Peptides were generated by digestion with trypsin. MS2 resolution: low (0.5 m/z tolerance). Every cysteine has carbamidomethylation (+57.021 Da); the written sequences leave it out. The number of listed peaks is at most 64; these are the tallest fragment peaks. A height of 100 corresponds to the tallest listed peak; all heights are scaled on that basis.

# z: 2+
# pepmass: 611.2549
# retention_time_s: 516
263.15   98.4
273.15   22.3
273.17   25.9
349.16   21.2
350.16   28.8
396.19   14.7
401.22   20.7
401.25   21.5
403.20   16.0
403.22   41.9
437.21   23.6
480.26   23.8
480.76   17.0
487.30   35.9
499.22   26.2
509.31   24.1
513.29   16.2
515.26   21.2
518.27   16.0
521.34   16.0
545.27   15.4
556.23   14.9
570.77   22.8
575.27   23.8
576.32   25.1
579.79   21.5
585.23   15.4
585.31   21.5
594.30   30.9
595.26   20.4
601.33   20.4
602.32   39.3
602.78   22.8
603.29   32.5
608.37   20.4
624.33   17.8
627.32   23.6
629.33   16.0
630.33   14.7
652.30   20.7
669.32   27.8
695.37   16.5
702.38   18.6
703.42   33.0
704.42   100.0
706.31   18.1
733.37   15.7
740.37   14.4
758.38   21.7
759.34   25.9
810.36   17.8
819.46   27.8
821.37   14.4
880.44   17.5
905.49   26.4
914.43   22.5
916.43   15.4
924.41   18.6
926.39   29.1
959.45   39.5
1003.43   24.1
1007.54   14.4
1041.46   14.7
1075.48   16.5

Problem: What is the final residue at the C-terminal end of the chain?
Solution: Methionine, written M.

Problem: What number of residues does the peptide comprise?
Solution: A total of 11 residues.

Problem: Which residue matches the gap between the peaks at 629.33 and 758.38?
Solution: Observed difference: 129.05. Matching residue: glutamate (E). Residue mass: 129.04.

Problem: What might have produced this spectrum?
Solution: NSAQDLENSPM[+15.9949]
Confidence: 0.99
Alternatives: none

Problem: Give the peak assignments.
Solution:
y2: 263.15
b3: 273.17
y3: 350.16
b4: 401.25
b5-17: 499.22
y5-18: 575.27
p-18^2+: 602.32
b6: 629.33
y6: 706.31
b7-18: 740.37
b7: 758.38
y7: 821.37
b9: 959.45